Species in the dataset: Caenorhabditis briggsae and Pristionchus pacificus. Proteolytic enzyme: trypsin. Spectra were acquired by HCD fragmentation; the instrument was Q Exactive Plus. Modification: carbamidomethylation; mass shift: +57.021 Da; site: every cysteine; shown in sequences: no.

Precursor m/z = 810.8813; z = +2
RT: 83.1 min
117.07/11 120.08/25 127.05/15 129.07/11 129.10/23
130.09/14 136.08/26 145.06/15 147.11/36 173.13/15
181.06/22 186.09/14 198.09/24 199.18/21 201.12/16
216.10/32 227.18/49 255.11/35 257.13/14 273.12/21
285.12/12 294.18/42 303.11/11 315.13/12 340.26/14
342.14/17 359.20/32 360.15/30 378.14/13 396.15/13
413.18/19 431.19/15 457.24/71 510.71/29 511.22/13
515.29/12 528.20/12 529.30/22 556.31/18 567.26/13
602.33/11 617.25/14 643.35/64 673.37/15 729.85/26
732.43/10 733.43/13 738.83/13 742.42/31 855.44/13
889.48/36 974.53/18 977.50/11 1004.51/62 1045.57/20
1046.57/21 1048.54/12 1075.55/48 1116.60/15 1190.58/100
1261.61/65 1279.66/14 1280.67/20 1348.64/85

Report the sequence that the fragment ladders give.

At charge 2+, a precursor m/z of 810.8813 gives a neutral mass of 1619.748 Da.

y ladder from the C-terminus, baseline water + proton = 19.018:
y1 147.11: +128.09 = K
y2 294.18: +147.07 = F
y3 457.24: +163.06 = Y
y4 556.31: +99.07 = V
y5 643.35: +87.04 = S
y6 742.42: +99.07 = V
y7 889.48: +147.06 = F
y8 1004.51: +115.03 = D
y9 1075.55: +71.04 = A
y10 1190.58: +115.03 = D
y11 1261.61: +71.03 = A
y12 1348.64: +87.03 = S
The gap from the last y ion to the whole peptide (MH+) is 272.12, which corresponds to a gap, not read here

b series read N-terminus first; origin at a proton (1.007):
b2 145.06: +144.05 = tentatively G + S, order unknown
b3 273.12: +128.06 = Q
b4 360.15: +87.03 = S
b5 431.19: +71.04 = A
b? 617.25: +186.06 = tentatively W, or A + D, or E + G, order unknown

Result: [gap 144.05]QSADADFVSVYFK, incomplete where a mass is shown.

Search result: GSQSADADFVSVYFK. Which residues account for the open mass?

144.05 = GS (calculated 144.053)
Peptide mass: 1619.747 Da (calculated).

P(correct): 99%
Annotated peaks: 1190.58 y10, 1348.64 y12, 457.24 y3, 1261.61 y11, 643.35 y5, 1004.51 y8, 1075.55 y9, 294.18 y2, 147.11 y1, 889.48 y7, 255.11 b3-H2O, 216.10 SQ internal, 742.42 y6, 360.15 b4, 136.08 Y immonium, 729.85 y13-H2O++, 120.08 F immonium, 198.09 SQ-H2O internal, 129.10 y1-H2O, 273.12 b3, 413.18 b5-H2O, 556.31 y4, 342.14 b4-H2O, 431.19 b5, 127.05 b2-H2O, 145.06 b2, 130.09 y1-NH3, 617.25 b7, 528.20 b6-H2O, 117.07 a2